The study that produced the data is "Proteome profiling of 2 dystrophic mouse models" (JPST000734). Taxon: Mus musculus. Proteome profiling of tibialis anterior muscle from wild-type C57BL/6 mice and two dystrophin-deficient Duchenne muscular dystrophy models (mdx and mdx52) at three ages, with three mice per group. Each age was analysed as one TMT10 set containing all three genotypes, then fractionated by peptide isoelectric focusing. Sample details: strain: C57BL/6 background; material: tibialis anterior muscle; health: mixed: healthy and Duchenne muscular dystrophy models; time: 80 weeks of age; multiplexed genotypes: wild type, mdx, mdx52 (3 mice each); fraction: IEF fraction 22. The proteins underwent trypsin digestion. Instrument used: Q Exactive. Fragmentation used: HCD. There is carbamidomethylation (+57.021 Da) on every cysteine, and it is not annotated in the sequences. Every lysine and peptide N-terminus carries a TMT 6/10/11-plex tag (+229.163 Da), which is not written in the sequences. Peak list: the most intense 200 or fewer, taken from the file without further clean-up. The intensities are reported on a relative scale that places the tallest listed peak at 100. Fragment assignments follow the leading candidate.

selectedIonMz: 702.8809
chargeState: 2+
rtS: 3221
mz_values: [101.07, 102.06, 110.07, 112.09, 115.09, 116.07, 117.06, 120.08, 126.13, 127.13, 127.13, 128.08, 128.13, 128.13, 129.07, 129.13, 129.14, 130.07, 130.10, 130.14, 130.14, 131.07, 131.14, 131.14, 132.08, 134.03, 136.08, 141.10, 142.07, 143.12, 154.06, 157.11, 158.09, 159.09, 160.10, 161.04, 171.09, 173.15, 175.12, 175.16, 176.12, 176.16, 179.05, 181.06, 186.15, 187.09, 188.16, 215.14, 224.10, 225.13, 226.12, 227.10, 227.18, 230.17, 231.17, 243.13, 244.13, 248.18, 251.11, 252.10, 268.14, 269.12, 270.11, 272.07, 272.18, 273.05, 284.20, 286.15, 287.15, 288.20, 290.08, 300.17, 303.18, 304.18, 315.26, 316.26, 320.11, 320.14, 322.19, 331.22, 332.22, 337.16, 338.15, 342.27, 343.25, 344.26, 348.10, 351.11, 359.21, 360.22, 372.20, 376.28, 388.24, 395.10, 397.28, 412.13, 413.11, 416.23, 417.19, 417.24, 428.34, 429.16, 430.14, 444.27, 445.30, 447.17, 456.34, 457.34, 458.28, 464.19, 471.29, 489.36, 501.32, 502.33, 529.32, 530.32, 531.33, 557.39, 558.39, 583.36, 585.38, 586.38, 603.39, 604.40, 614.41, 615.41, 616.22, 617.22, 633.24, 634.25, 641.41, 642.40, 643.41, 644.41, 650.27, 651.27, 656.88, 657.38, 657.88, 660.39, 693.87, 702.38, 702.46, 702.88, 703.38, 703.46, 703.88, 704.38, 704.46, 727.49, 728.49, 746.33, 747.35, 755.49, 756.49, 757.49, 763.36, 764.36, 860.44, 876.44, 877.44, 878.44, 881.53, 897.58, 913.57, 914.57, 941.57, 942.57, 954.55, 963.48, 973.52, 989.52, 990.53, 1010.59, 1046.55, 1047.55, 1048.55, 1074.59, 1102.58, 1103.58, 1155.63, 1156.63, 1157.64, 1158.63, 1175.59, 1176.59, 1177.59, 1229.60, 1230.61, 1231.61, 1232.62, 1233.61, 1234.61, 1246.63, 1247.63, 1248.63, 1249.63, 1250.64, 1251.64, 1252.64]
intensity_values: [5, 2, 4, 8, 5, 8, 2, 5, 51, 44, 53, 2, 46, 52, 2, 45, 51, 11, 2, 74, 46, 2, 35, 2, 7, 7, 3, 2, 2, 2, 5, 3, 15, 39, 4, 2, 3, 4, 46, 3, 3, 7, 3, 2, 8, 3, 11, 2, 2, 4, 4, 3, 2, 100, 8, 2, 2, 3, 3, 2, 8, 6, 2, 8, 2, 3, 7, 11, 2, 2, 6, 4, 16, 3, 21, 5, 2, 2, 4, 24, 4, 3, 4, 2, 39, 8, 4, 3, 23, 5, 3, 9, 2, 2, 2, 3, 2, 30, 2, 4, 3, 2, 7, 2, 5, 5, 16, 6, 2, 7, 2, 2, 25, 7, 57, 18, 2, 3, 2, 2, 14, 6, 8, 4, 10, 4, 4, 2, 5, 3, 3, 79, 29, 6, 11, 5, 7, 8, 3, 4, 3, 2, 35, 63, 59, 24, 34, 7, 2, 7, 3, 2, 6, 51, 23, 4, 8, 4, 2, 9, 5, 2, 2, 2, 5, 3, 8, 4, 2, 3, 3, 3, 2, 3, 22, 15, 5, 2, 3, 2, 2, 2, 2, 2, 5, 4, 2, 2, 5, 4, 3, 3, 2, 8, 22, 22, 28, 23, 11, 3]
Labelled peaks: 102.06: imm(E), 112.09: imm(R-NH3), 126.13: reporter ion, 127.13: reporter ion, 127.13: reporter ion, 128.13: reporter ion, 128.13: reporter ion, 129.13: reporter ion, 129.14: reporter ion, 130.14: reporter ion, 130.14: reporter ion, 131.14: reporter ion, 131.14: reporter ion, 157.11: y1-H2O, 158.09: y1-NH3, 159.09: imm(W), 160.10: imm(W) 13C, 175.12: y1, 176.12: y1 13C, 227.18: internal LL, 230.17: cleaved tag, 231.17: cleaved tag 13C, 272.18: internal LW-CO, 284.20: internal GLL, 286.15: y2-H2O, 287.15: y2-H2O 13C, 290.08: internal CQ(deam), 300.17: internal LW, 331.22: a1, 332.22: a1 13C, 359.21: b1, 360.22: b1 13C, 388.24: a2, 397.28: internal GLLL, 416.23: b2, 417.24: b2 13C, 447.17: y3-NH3, 464.19: y3, 501.32: a3, 502.33: a3 13C, 529.32: b3, 530.32: b3 13C, 531.33: b3 13C2, 614.41: a4, 615.41: a4 13C, 633.24: y4-NH3, 634.25: y4-NH3 13C, 642.40: b4, 643.41: b4 13C, 644.41: b4 13C2, 650.27: y4, 651.27: y4 13C, 693.87: precursor-H2O++, 702.88: precursor++, 703.38: precursor++ 13C, 703.88: precursor++ 13C2, 704.38: precursor++ 13C3, 727.49: a5, 728.49: a5 13C, 746.33: y5-NH3, 755.49: b5, 756.49: b5 13C, 757.49: b5 13C2, 763.36: y5, 764.36: y5 13C, 876.44: y6, 877.44: y6 13C, 878.44: y6 13C2, 913.57: a6, 914.57: a6 13C, 941.57: b6, 942.57: b6 13C, 989.52: y7, 990.53: y7 13C, 1046.55: y8, 1047.55: y8 13C, 1048.55: y8 13C2
Proposed peptide: EGLLLWCQ(deam)R, probability 99%
Formula: C60[13C]4H102N15[15N]O17S
Calculated mass: 1403.7434 Da
Backbone bonds with an ion: 7 of 8
Precursor neutral mass: 1403.747 Da